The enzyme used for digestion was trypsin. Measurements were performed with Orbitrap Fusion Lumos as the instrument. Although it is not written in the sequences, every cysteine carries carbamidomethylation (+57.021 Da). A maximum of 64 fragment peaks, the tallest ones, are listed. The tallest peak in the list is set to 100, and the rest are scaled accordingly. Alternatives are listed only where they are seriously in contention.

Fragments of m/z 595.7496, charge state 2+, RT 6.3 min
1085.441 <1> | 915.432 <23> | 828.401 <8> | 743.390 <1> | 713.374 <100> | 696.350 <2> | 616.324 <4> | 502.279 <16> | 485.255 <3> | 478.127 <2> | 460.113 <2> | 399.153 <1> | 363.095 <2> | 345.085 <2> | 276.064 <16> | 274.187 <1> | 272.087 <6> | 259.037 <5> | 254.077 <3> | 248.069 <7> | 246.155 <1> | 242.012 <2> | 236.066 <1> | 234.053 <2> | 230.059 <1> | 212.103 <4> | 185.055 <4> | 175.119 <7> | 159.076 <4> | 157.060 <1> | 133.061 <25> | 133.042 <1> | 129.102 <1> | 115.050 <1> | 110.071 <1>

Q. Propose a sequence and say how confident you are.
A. DCSDPNPMVR
Confidence: 0.99

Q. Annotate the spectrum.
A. 713.374 y6, 915.432 y8, 502.279 y4, 276.064 b2, 828.401 y7, 248.069 a2, 175.119 y1, 616.324 y5, 212.103 internal-PN, 485.255 y4-NH3, 363.095 b3, 478.127 b4, 696.350 y6-NH3, 460.113 b4-H2O, 345.085 b3-H2O, 274.187 y2, 133.042 imm(C(cam))

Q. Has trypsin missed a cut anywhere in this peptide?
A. Zero.